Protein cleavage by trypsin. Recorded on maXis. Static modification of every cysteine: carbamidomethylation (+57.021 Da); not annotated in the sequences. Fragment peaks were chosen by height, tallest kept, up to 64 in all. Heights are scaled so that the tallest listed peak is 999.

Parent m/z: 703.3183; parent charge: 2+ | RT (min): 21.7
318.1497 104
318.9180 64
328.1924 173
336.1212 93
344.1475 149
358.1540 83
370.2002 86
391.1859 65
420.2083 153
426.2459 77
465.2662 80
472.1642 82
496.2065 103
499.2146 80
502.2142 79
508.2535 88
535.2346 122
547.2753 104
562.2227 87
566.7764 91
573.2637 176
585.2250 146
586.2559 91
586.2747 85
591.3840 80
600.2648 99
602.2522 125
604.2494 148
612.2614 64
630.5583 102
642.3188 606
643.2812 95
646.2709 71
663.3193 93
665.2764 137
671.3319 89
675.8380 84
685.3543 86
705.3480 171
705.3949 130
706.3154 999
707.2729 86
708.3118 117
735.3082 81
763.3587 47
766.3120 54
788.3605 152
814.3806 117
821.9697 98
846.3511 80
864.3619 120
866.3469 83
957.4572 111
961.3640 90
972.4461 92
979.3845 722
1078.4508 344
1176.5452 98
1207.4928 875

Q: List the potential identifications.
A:
#1 VVEVDEAEDEGSK [0.99]

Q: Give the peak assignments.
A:
mz,ion
344.1475,internal EVD
420.2083,y4+
535.2346,y5+
604.2494,y11++
646.2709,y6-H2O+
735.3082,y7+
846.3511,y8-H2O+
864.3619,y8+
961.3640,y9-H2O+
979.3845,y9+
1078.4508,y10+
1207.4928,y11+

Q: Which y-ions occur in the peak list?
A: y4, y5, y7, y8, y9, y10 and y11.